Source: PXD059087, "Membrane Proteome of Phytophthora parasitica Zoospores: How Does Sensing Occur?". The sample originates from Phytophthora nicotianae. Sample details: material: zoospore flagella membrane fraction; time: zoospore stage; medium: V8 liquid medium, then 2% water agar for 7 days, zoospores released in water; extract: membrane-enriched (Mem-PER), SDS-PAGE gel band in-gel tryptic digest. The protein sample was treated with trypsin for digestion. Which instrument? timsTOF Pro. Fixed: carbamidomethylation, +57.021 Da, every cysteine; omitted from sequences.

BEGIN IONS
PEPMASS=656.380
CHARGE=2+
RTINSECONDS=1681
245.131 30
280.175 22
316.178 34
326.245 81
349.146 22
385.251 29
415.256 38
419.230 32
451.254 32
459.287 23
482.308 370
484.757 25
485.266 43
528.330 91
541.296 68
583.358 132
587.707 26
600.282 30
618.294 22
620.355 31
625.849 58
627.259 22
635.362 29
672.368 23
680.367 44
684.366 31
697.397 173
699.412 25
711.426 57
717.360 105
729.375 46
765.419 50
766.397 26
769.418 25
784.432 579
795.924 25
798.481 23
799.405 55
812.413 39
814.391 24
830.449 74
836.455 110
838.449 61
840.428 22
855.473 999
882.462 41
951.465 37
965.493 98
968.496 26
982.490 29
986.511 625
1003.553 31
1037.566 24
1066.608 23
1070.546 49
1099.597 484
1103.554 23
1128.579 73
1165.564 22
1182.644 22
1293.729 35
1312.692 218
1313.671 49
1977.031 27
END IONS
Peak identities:
ion	m/z
internal IM	245.13
b3	326.25
y3	385.25
y8-H2O++	419.23
y4	482.31
y9-H2O++	484.76
b5	528.33
y10-H2O++	541.30
y5	583.36
y6-NH3	680.37
y6	697.40
y7	784.43
b8	830.45
y8-NH3	838.45
y8	855.47
y9-H2O	968.50
y9	986.51
y10	1099.60
Likeliest peptide: LVIMASNTPPLR
Confidence: 99%
PTMs: none | Explained intensity: 67% | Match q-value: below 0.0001 | From protein: 60S ribosomal protein L30 (L914_18857, W2FTT6) | Protein positions: 45-56 | Neutral mass: 1310.745 Da | Order taken from the database: L1-V2, P10-R12